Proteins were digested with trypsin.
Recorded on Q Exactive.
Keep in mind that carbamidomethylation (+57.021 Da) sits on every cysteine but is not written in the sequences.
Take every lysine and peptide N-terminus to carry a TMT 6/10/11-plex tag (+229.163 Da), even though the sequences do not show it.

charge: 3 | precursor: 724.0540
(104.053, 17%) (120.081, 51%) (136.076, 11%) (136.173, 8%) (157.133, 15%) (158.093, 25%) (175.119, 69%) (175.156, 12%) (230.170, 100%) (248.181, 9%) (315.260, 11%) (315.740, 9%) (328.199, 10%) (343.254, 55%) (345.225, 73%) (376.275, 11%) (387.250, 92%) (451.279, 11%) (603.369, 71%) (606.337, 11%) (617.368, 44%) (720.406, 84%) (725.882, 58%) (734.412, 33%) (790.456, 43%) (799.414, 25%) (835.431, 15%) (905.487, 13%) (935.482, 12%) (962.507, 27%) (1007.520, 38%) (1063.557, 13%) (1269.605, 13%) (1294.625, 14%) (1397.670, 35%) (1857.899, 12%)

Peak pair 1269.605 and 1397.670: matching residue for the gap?
The gap is 128.065, which matches glutamine (Q), residue mass 128.059.

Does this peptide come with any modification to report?
None.

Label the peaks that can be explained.
175.119  y1 +R
345.225  y3 +GL
720.406  y6 +FVE
835.431  y7 +D
1269.605  y11
1397.670  y12 +Q
935.482  y14++ +KD
387.250  b3++ +AKD
451.279  b4++ +Q
725.882  b9++
799.414  b10++ +F
158.093  y1-NH3
328.199  y3-NH3
120.081  imm. F
230.170  tag ion

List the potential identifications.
{"AKDQGTFEDFVEGLR": 0.99}
Likely co-fragmented peptide: IPYMSGGTATGDAINFAVR (3+), giving b3 603.369, y5 606.337, b4 734.412, y7 790.456, y8 905.487, y9 962.507, y10 1063.557